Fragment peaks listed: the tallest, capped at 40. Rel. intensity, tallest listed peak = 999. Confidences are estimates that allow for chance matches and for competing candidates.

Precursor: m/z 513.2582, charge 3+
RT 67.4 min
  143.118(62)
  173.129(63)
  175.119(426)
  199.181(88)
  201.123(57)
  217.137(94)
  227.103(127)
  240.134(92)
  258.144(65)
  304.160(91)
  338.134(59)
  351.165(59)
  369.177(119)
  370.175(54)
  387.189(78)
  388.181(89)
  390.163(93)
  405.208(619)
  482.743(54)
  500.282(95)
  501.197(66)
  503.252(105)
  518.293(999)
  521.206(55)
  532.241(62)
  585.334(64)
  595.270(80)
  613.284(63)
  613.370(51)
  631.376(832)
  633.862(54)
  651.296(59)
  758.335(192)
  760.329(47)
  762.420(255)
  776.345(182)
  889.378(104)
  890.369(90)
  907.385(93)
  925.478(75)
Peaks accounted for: {"y1": 175.119, "y2": 304.160, "y3": 405.208, "y4": 518.293, "y5": 631.376, "y6": 762.420, "y7": 925.478, "b2": 258.144, "b3": 387.189, "b5": 613.284, "b6": 776.345, "b7": 907.385, "y3-NH3": 388.181, "y4-H2O": 500.282, "y5-H2O": 613.370, "b2-H2O": 240.134, "b3-H2O": 369.177, "b5-H2O": 595.270, "b6-H2O": 758.335, "b7-H2O": 889.378, "internal EP": 227.103, "internal PEY": 390.163, "internal PEYM": 521.206}
Candidate peptides: {"EKEPEYMLLTER": "firm, 99%"}
PTMs: none
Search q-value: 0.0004
From protein: Double-stranded RNA-binding protein Staufen homolog 1 (Stau1, Q66HP4)
Organism: Rattus norvegicus
Measured neutral mass: 1536.753 Da
Order not fixed by the main ion series: E1-K2, P4-E5

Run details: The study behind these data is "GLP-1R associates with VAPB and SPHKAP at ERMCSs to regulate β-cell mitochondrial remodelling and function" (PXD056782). Organism of origin: Rattus norvegicus. Sample conditions: material: beta cell line (insulinoma cells); extract: anti-FLAG co-immunoprecipitate, on-bead tryptic digest. Proteolysis was carried out with trypsin. Instrument: Q Exactive; fragmentation: HCD.